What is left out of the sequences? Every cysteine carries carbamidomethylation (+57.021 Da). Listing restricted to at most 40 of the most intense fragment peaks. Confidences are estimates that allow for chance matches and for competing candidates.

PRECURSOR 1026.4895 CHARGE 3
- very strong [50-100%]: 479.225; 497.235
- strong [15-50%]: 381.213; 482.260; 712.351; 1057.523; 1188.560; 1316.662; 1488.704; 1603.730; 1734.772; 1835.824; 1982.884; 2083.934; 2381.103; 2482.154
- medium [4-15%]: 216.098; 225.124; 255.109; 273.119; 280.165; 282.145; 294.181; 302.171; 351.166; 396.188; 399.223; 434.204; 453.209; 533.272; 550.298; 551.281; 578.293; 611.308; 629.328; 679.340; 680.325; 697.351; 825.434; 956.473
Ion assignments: 216.098 is int NT; 225.124 is b2; 255.109 is int GNT-H2O; 273.119 is int GNT; 282.145 is b3; 294.181 is y2; 302.171 is int TVT; 396.188 is b4; 399.223 is int TVTP; 479.225 is b5-H2O; 482.260 is y4; 497.235 is b5; 578.293 is b6-H2O; 611.308 is y5; 679.340 is b7-H2O; 680.325 is b7-NH3; 697.351 is b7; 712.351 is y6; 825.434 is y7; 956.473 is y8; 1057.523 is y9; 1188.560 is y10; 1316.662 is y11; 1488.704 is y13; 1603.730 is y14; 1734.772 is y15; 1835.824 is y16; 1982.884 is y17; 2083.934 is y18; 2381.103 is y21; 2482.154 is y22
Sequence: (pyro)-QIGNTVTPTVTFTMDGDKMTMLTESTFK [confident]
Molecular formula: C133H213N31O46S3 | Calculated mass: 3076.4443 Da | Matched intensity: 87% | Backbone bonds with an ion: 21 of 27 | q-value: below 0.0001 | Source protein: 14 kDa fatty acid-binding protein (P29498) | Position in protein: 31-58 | Observed mass: 3076.447 Da

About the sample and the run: The biological material was derived from Schistosoma mansoni. Experimental condition: material: esophageal fragment; time: adult, 45 days after mouse infection. Digested with trypsin.